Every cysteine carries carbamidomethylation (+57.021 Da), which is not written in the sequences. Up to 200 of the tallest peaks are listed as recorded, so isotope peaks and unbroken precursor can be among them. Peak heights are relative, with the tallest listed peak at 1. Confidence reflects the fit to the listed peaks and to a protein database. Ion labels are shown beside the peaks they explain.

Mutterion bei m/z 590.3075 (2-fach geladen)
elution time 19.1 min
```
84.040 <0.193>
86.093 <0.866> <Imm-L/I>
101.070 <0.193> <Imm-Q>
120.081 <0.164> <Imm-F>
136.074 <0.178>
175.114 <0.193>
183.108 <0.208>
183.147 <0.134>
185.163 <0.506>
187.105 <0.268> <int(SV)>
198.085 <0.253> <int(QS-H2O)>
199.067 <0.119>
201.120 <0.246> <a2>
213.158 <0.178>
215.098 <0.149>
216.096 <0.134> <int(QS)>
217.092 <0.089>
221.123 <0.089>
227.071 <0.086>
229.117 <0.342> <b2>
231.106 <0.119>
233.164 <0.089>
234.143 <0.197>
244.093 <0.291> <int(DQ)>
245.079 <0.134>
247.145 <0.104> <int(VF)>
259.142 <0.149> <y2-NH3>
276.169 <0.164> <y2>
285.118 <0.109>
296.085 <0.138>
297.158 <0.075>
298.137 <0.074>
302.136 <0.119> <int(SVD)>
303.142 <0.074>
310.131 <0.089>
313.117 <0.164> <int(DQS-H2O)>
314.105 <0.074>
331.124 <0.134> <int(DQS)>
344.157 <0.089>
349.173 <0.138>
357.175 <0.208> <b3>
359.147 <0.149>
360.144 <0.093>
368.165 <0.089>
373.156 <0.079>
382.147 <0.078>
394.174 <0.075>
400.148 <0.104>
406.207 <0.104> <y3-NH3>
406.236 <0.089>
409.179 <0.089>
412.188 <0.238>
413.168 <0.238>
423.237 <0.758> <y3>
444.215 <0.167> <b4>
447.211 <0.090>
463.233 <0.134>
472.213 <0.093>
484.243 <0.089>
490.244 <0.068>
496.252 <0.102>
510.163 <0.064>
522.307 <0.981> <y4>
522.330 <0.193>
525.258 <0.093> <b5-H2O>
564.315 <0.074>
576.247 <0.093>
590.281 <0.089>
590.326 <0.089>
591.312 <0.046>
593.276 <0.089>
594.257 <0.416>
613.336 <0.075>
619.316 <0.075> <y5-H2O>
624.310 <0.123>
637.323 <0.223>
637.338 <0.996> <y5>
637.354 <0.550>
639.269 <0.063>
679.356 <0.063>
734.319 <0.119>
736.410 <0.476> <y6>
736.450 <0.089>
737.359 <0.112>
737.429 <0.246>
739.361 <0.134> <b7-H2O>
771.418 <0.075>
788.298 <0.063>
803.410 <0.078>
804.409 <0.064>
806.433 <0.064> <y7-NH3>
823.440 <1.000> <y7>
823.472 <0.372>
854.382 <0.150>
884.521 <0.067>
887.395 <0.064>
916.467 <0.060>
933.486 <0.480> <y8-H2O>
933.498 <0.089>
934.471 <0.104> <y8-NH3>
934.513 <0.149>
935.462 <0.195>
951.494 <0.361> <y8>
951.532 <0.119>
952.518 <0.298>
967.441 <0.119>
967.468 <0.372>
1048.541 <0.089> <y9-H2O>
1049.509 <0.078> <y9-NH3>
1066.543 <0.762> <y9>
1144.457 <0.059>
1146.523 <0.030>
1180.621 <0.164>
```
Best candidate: IDQSVDVFTR (0.99)
Bonds covered: 8 of 9
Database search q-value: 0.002
Protein's organism: Schistosoma haematobium
Residues whose order the peaks leave open: T9-R10

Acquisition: The sample originates from Schistosoma haematobium. Conditions of this sample: run type: fraction series; strain: Egyptian strain; extract: OFFGEL fraction, trypsin digest; fraction: 2. Digestion: trypsin. Spectra were acquired on TripleTOF 5600.